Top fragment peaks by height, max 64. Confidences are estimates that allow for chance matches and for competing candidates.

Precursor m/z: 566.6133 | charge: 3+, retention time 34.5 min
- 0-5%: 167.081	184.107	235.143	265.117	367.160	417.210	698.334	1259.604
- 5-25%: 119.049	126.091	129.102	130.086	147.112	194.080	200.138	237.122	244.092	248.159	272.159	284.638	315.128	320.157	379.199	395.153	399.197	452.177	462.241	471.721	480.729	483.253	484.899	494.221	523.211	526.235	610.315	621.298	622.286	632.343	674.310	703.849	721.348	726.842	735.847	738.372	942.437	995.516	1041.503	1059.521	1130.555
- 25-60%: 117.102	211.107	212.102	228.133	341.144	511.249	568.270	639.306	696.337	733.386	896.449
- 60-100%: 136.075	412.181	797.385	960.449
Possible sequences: {"VQPNEAVYTK(ac)M(ox)MTK": "80%", "VQPNEAVYTK(ac)MM(ox)TK": "10%"}
Observed mass: 1696.818 Da
Marked peaks (top candidate): 136.075 imm(Y), 960.449 y7, 797.385 y6, 412.181 internal-PNEA, 228.133 b2, 341.144 internal-PNE, 639.306 b6, 896.449 y7-64, 212.102 internal-PN, 696.337 y5, 511.249 internal-PNEAV, 568.270 b5, 211.107 b2-17, 733.386 y6-64, 480.729 y7^2+, 738.372 b7, 735.847 y12^2+, 1059.521 y8, 526.235 y4, 147.112 y1, 632.343 y5-64, 248.159 y2, 942.437 y7-18, 399.197 y6^2+, 622.286 b6-17, 726.842 y12-18^2+, 703.849 y12-64^2+, 315.128 internal-NEA, 126.091 imm(K(ac)-17), 995.516 y8-64, 130.086 y1-17, 129.102 y1-18, 244.092 internal-NE, 237.122 internal-YT-28, 471.721 y7-18^2+, 621.298 b6-18, 379.199 y3, 272.159 internal-TK(ac), 1130.555 y9, 200.138 a2, 674.310 internal-PNEAVY, 721.348 b7-17, 1041.503 y8-18, 1259.604 y10, 265.117 internal-YT, 184.107 internal-PN-28

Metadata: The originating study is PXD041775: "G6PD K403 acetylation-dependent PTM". This one is from Homo sapiens. The sample: strain: HEK293T; material: immunoprecipitated Flag-tagged G6PD (gel band); extract: anti-Flag immunoprecipitation, in-gel tryptic digest. Protease used: trypsin. Fragmentation by HCD; spectra measured on Q Exactive.